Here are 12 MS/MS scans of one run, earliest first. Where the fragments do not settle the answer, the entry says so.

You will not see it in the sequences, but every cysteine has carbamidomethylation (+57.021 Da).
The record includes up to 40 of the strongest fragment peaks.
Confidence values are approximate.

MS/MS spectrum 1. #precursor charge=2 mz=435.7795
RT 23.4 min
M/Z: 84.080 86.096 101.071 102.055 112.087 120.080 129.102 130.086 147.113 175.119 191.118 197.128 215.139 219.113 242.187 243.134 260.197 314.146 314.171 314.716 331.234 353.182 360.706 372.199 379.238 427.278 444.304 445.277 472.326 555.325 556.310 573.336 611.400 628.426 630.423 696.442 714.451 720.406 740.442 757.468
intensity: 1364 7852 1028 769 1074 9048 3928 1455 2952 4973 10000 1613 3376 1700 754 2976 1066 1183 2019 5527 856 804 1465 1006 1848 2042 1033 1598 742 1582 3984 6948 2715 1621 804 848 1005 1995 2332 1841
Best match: IEAILRR
Reliability: leaning, 70%
Could also be: -
Annotated peaks:
ion	m/z
imm L/I	86.096
imm E	102.055
imm R-NH3	112.087
y1	175.119
a2	215.139
b2	243.134
b3	314.171
y5²⁺	314.716
y6²⁺	379.238
y3-NH3	427.278
y3	444.304
y5-NH3	611.400
y5	628.426
b6	696.442
y6-NH3	740.442
y6	757.468

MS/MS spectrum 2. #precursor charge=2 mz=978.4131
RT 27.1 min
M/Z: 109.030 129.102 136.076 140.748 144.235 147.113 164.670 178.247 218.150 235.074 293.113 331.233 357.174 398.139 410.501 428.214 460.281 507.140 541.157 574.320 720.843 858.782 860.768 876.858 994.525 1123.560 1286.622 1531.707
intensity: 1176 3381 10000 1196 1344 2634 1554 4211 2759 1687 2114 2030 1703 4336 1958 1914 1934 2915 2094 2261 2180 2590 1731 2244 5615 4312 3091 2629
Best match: none found

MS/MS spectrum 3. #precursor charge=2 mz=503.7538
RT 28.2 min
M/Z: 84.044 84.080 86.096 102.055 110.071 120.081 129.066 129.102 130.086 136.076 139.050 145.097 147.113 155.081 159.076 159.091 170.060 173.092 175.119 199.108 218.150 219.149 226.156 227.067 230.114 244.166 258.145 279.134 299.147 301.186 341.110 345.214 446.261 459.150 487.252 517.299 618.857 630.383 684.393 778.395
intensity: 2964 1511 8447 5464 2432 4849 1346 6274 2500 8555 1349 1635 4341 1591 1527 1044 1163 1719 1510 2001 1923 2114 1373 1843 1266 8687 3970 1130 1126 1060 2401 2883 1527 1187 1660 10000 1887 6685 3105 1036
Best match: no reliable match

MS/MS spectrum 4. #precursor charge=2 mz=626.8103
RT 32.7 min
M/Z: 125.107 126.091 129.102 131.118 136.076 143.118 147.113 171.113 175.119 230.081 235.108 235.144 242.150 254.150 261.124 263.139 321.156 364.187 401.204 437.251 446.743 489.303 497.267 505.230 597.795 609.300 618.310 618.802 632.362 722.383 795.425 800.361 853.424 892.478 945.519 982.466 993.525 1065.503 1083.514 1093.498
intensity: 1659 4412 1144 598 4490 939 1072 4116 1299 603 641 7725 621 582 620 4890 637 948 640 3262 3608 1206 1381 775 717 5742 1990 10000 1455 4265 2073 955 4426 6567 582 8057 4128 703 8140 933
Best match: no confident match

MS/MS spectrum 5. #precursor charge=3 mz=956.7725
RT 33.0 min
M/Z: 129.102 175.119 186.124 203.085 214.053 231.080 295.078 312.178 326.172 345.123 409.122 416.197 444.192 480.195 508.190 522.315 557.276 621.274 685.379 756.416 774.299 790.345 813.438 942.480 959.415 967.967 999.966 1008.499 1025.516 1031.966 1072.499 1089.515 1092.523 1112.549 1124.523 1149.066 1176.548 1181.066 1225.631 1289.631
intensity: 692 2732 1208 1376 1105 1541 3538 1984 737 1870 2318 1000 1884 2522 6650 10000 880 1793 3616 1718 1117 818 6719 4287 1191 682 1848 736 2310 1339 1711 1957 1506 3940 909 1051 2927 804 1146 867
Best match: no peptide assigned

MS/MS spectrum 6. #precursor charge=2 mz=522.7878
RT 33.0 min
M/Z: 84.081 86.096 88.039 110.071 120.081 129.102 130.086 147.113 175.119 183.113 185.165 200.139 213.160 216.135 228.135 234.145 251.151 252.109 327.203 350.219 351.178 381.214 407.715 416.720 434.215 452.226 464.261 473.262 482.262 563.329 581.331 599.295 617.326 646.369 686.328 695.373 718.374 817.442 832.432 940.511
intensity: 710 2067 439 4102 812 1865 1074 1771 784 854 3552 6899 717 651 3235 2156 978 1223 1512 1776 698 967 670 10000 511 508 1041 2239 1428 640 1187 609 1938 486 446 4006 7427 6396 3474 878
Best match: SINLGNDIAK
Reliability: tentative, 60%
Could also be: -
Annotated peaks:
ion	m/z
imm K-NH3	84.081
imm L/I	86.096
imm D	88.039
y1-H2O	129.102
y1-NH3	130.086
y1	147.113
b2-H2O	183.113
y2-H2O	200.139
y6	617.326
y9-NH3	940.511

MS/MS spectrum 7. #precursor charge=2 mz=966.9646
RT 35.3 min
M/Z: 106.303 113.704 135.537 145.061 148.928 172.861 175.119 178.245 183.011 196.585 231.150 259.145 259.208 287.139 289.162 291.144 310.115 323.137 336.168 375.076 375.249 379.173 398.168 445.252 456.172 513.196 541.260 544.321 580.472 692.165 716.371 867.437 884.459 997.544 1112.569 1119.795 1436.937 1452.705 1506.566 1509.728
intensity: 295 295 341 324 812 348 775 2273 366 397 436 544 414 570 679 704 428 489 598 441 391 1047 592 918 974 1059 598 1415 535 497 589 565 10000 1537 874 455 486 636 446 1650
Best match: no peptide assigned

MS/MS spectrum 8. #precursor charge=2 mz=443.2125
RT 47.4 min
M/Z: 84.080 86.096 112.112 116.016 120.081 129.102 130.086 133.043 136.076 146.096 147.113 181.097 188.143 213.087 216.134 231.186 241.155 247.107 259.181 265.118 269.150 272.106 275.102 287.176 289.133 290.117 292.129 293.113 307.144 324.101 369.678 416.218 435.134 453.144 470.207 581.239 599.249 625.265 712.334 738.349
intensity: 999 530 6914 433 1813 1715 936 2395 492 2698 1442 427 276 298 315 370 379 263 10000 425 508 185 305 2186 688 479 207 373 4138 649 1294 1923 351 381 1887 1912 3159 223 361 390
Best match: none found

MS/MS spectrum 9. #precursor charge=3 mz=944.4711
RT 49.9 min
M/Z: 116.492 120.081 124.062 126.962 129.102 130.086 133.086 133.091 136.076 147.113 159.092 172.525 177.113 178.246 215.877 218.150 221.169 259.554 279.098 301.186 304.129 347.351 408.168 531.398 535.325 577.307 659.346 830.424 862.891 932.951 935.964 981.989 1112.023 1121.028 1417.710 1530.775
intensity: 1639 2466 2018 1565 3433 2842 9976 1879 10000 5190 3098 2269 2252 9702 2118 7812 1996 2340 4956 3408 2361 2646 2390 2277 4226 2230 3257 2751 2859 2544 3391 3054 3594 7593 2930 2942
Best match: not identified

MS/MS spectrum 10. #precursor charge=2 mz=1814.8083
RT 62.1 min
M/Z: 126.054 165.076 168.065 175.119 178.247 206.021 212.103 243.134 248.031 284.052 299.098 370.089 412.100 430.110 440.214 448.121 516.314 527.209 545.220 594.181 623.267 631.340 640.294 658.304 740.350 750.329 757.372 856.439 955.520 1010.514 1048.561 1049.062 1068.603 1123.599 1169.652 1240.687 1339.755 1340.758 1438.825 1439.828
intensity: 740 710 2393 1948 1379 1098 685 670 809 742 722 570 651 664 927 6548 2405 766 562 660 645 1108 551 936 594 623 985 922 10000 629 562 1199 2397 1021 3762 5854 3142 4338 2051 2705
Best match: unknown

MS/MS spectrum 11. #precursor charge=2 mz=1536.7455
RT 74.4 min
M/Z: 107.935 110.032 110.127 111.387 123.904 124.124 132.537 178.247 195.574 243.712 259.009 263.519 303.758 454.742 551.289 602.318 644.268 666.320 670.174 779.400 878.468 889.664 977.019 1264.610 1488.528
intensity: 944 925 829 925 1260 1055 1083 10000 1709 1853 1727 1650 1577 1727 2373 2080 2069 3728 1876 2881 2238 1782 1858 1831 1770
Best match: not identified

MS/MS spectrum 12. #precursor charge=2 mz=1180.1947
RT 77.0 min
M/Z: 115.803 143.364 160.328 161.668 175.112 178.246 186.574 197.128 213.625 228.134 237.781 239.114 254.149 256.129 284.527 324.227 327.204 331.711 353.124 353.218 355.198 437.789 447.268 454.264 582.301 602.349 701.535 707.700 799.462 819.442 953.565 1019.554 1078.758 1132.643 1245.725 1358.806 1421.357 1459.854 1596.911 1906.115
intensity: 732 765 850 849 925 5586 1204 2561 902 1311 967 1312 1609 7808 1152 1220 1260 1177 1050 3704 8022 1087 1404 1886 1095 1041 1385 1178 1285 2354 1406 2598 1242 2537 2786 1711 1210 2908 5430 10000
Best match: [Acetyl]-M[Oxidation]KRLTLLLSLCLLTISINAK
Reliability: tentative, 55%
Could also be: -
Annotated peaks:
ion	m/z
b2-CH4SO	254.149
y10	1132.643
y11	1245.725
b13-NH3	1596.911

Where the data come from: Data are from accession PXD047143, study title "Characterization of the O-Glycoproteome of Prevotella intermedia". Organism(s): Prevotella intermedia ATCC 25611 = DSM 20706. The sample: strain: ATCC 25611. Proteolysis: trypsin. Mass spectrometer: Orbitrap Fusion Lumos.